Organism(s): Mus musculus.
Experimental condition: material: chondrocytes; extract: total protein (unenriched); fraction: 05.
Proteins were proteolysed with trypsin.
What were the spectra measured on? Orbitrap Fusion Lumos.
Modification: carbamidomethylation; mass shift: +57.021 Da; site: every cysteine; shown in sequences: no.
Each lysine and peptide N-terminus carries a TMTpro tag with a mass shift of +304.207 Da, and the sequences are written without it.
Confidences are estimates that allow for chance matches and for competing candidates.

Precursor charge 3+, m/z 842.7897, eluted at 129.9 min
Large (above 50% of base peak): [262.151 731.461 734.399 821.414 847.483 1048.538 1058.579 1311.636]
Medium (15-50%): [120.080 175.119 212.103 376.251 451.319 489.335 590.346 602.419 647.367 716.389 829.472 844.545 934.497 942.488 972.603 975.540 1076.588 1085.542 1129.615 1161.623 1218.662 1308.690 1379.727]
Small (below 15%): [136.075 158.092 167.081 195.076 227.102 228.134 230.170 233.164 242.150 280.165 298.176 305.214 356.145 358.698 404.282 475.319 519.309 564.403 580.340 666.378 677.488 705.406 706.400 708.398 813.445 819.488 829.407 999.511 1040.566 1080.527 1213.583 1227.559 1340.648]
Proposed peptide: GLDGSLQTAAFLNLPSLFDSR, confident
Calculated monoisotopic mass: 2525.3450 Da; Error: +0.9 ppm; Bonds covered: 15 of 20; From protein: Collagen alpha-1(IX) chain (Col9a1, Q05722); Neutral mass: 2525.347 Da
Annotated peaks: [(821.41, "y7"), (734.40, "b5"), (847.48, "b6"), (1058.58, "b8-H2O"), (262.15, "y2"), (1048.54, "y9"), (716.39, "b5-H2O"), (829.47, "b6-H2O"), (1129.62, "b9-H2O"), (1161.62, "y10"), (1308.69, "y11"), (120.08, "imm. F"), (1076.59, "b8"), (590.35, "b3"), (975.54, "b7"), (175.12, "y1"), (1379.73, "y12"), (934.50, "y8"), (1218.66, "b10"), (647.37, "b4"), (298.18, "int(LPS)"), (706.40, "a5"), (475.32, "b2"), (242.15, "int(LQ)"), (228.13, "int(LN)"), (819.49, "a6"), (280.17, "int(LPS-H2O)"), (305.21, "cleaved tag"), (158.09, "y1-NH3")]